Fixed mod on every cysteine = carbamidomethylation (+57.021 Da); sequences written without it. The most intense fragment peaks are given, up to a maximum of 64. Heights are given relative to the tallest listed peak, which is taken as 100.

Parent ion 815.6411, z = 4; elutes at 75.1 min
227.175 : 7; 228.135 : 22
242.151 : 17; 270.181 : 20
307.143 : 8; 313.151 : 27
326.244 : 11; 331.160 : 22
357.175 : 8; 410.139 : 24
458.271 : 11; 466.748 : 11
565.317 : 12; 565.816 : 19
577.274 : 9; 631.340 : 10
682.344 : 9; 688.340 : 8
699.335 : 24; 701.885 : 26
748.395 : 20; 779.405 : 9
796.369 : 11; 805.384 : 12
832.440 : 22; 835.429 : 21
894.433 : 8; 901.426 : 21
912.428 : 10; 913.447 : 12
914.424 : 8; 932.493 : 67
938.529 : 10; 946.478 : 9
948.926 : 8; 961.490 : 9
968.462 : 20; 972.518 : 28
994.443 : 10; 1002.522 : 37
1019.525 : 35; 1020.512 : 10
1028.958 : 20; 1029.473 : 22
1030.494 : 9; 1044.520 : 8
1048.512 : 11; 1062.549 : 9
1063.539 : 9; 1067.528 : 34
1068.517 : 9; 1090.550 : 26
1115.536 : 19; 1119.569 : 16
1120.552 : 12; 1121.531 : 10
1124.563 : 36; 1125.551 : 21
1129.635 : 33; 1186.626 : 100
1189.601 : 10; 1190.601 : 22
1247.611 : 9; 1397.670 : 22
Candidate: KNPSHTLTNCPLSCGSCAALASPSGLSLACK (highly likely)
Chemical formula: C133H223N41O46S4; Theoretical neutral mass: 3258.5254 Da; Precursor mass error: +3.0 ppm; Intensity explained: 28%; Source protein: ShKT domain-containing protein (PANT1444_LOCUS8995, A0A7S0EJK6); Protein positions: 166-196; Taxon: Phaeocystis antarctica; Neutral mass: 3258.535 Da; Order not shown by the fragments: K1-C10, P11-L12, S13-A19, G25-A29, C30-K31
Peak annotations:
ion	m/z
y2	307.14
y7	748.40
y8	835.43
y9	932.49
y9²⁺	466.75
y10	1019.53
y11	1090.55
y19²⁺	948.93
b10²⁺	577.27
b12²⁺	682.34
b19²⁺	1028.96
y12-NH3	1186.63

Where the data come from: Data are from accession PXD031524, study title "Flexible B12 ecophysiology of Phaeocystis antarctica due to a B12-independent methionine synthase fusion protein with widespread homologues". The material is from Phaeocystis antarctica. The protease here was trypsin. The spectra were recorded on Q Exactive.